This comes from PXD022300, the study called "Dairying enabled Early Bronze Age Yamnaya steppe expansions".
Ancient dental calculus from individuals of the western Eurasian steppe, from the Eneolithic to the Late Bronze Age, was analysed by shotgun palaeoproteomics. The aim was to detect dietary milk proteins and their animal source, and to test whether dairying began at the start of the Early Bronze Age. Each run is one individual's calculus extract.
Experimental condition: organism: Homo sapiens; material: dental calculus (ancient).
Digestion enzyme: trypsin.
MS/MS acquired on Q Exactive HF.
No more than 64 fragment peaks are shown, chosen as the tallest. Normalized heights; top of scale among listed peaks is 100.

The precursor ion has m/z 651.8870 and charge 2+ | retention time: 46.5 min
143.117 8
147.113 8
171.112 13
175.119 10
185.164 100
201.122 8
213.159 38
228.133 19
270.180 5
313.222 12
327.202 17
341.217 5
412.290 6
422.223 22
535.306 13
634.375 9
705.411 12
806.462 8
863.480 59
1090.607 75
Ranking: {"VLGGLGTAVISTSK": "99%"}
Formula: C57H103N15O19 | Monoisotopic mass: 1301.7555 Da | Precursor error: +3.1 ppm | Matched intensity: 94% | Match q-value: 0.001 | Measured neutral mass: 1301.759 Da
Assigned peaks: internal LG-CO 143.117 | y(1) 147.113 | internal LG 171.112 | a(2) 185.164 | internal IS 201.122 | b(2) 213.159 | internal LGG 228.133 | b(3) 270.180 | b(4) 327.202 | internal LGGL 341.217 | y(4) 422.223 | y(5) 535.306 | y(6) 634.375 | y(7) 705.411 | y(8) 806.462 | y(9) 863.480 | y(12) 1090.607